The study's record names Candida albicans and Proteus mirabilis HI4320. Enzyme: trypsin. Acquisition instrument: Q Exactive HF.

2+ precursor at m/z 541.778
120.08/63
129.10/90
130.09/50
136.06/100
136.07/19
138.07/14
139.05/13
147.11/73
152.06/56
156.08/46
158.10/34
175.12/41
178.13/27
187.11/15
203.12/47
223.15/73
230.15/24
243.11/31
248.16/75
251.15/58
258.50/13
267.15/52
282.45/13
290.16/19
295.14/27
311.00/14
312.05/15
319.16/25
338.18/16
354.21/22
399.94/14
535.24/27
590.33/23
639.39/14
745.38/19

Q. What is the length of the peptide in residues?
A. Residues: 10.

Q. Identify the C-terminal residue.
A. It is lysine (K).

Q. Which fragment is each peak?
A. y1 +K = 147.11; y3 +GD = 319.16; y5 +SE = 535.24; y7 +PL = 745.38; b2 +HL = 251.15; b3 +S = 338.18; y1-H2O = 129.10; y1-NH3 = 130.09; a2 = 223.15

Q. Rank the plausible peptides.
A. HLSPLSEGDK (prob. 99%)

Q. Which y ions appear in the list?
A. y1, y3, y5 and y7.

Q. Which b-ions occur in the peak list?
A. b2 and b3.

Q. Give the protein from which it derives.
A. 23S rRNA (uracil(1939)-C(5))-methyltransferase RlmD (rlmD, B4EUF2, Proteus mirabilis), residues 214 to 223.